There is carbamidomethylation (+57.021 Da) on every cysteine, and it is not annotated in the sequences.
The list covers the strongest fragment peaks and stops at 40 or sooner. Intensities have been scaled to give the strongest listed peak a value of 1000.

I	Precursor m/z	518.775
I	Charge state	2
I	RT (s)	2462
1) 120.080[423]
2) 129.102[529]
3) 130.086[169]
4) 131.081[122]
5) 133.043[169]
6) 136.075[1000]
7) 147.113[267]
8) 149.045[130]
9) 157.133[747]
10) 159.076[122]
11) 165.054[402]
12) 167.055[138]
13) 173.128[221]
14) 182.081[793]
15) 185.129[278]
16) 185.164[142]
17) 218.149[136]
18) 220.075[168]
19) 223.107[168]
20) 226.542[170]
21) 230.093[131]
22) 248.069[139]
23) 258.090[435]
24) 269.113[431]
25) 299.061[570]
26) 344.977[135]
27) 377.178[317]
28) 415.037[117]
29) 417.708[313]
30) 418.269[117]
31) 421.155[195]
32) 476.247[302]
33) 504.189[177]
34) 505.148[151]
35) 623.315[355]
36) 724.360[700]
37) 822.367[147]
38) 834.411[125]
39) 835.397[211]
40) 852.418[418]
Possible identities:
- ALQTFVSRD (0.99)
Neutral mass: 1035.535 Da | Specificity: one end was not made by the enzyme
Identified fragments: 120.08 F immonium; 157.13 a2; 185.13 b2; 377.18 y3; 417.71 y7-H2O(2+); 476.25 y4; 623.32 y5; 724.36 y6; 834.41 y7-H2O; 835.40 y7-NH3; 852.42 y7

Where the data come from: Species of origin: Fervidobacterium pennivorans DSM 9078. Recorded for this sample: strain: DSM 9078; genome: CP003260. Cleavage enzyme: trypsin. Acquisition was done on Orbitrap Exploris 480.